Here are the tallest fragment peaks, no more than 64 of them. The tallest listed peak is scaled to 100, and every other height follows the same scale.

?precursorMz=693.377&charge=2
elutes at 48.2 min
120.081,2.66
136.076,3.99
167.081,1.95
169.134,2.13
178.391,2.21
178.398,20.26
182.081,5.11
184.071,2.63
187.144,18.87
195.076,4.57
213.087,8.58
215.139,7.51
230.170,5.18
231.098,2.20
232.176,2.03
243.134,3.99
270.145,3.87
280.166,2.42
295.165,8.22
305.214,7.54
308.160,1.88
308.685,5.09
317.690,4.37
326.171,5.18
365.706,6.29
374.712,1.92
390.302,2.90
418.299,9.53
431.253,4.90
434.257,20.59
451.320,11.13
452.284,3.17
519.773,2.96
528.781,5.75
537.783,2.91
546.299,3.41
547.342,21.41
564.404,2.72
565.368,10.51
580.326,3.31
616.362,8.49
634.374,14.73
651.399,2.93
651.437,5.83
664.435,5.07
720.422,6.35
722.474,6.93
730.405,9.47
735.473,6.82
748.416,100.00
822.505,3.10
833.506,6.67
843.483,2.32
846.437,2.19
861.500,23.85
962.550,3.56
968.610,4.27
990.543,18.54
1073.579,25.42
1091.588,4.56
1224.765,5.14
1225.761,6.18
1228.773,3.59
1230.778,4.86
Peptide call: (+304.21)-ELSNLETLY
Assignment confidence: secure, 99%
Elemental formula: C56[13C]7H101N11[15N]2O21
Monoisotopic mass: 1384.7411 Da
Explained intensity: 63%
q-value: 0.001
Protein's organism: Saccharomyces cerevisiae
Neutral mass: 1384.739 Da
Peak assignments:
- immonium Y, 136.076
- y1, 182.081
- internal-TL-CO, 187.144
- internal-ET-H2O, 213.087
- internal-TL, 215.139
- internal-ET, 231.098
- internal-LE, 243.134
- y2, 295.165
- intact tag, 305.214
- b1, 434.257
- b2, 547.342
- b3-H2O, 616.362
- b3, 634.374
- a4, 720.422
- b4-H2O, 730.405
- b4, 748.416
- a5, 833.506
- b5-H2O, 843.483
- b5, 861.500
- a6, 962.550
- b6, 990.543
- b7-H2O, 1073.579
- b7, 1091.588

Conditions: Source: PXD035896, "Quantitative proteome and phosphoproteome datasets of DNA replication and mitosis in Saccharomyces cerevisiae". This one is from Saccharomyces cerevisiae. Conditions of this sample: strain: W303; material: cells; genotype: wild type; medium: YEPD (yeast extract, peptone, glucose); method: TMT isobaric labelling. Digest: trypsin. MS2 fragmentation method: HCD.